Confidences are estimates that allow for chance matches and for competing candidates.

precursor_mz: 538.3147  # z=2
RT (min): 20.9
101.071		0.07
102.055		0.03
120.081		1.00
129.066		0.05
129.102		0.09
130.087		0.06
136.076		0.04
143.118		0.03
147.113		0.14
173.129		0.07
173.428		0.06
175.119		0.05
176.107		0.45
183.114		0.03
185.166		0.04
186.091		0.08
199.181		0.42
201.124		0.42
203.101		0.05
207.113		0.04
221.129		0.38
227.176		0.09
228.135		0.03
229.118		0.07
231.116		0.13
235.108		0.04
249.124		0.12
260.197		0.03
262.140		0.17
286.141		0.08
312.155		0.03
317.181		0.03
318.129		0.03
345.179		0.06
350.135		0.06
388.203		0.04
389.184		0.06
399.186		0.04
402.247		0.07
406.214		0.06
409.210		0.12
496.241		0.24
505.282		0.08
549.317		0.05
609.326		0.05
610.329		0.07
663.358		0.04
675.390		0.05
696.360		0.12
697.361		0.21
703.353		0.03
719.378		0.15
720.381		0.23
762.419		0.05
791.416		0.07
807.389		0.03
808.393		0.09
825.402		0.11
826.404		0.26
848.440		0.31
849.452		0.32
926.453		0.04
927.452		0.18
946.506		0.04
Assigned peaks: y1 147.113, y3 406.214, y4 505.282, y6 675.390, y7 762.419, y8 849.452, b2 227.176, y1-H2O 129.102, y1-NH3 130.087, y3-H2O 388.203, y3-NH3 389.184, a2 199.181, immonium Q 101.071
Candidates:
#1 LISSGIVQMK, probability 99%
Modified residues: none
Molecular formula: C47H86N12O14S
Calculated monoisotopic mass: 1074.6107 Da
Intensity explained: 20%
Bond coverage: 6 of 9
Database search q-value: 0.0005
Measured neutral mass: 1074.615 Da

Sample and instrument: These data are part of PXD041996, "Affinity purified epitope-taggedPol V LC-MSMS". The biological source of the sample is Arabidopsis thaliana. Conditions of this sample: strain: T87 cell line; material: cultured cells; genotype: stably expressing 3xFLAG-10xHis-NRPE1 and GFP; extract: anti-FLAG affinity purified Pol V complex; medium: JPL3 medium. The digesting enzyme was trypsin. Instrument = Q Exactive; fragmentation = HCD.